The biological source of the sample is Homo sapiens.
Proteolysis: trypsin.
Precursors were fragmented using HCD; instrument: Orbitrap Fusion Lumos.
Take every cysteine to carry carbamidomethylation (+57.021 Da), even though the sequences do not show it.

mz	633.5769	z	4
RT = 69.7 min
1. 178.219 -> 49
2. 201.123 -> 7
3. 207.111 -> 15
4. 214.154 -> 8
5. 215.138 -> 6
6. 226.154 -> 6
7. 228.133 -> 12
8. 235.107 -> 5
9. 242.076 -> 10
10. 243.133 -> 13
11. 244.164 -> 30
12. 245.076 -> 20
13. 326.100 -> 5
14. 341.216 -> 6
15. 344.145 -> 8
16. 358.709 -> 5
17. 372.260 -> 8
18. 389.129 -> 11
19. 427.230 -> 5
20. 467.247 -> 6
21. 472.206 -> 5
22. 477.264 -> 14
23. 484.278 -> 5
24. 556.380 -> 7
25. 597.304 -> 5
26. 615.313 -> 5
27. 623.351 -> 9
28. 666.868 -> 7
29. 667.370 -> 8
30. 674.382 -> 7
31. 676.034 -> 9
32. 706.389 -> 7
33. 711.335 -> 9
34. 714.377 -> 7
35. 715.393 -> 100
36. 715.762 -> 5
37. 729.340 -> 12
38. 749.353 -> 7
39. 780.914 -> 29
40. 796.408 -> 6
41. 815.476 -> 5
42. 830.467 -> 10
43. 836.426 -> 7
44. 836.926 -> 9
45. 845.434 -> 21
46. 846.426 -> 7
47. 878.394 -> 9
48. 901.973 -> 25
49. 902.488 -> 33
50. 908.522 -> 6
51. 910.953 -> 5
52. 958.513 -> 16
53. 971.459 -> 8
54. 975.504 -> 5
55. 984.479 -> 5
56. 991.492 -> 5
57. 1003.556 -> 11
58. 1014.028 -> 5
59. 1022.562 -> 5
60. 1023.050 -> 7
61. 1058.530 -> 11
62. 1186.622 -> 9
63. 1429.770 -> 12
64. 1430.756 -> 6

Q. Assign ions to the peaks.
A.
244.164: y2
372.260: y3
556.380: y5
358.709: y6++
815.476: y7
1003.556: y9
623.351: y10++
666.868: y11++
1429.770: y12
715.393: y12++
477.264: y12+++
780.914: y13++
845.434: y14++
901.973: y15++
958.513: y16++
796.408: y20+++
389.129: b4
729.340: b7
971.459: b9
226.154: y2-H2O
706.389: y12-H2O++
836.426: y14-H2O++
836.926: y14-NH3++
1014.028: y17-NH3++
242.076: b3-H2O
711.335: b7-H2O
215.138: internal-LE-CO
228.133: internal-VQ
243.133: internal-LE
245.076: internal-DE
341.216: internal-VQI
344.145: internal-DEV
427.230: internal-PSK[GG]
484.278: internal-QILE
714.377: internal-PSK[GG]TSV
667.370: y11++ iso1

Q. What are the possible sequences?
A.
  GSDEVQILEMPSK[GG]TSVCALKPK	0.99

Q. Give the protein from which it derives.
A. Guanine nucleotide-binding protein subunit beta-like protein 1 (GNB1L, Q9BYB4), residues 136 to 157.

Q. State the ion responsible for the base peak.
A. m/z 715.393 is y12++: the last 12 residues (PSKTSVCALKPK), charge 2+.

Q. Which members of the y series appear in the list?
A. y2, y3, y5, y6, y7, y9, y10, y11, y12, y13, y14, y15, y16 and y20.

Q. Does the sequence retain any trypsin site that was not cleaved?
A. None.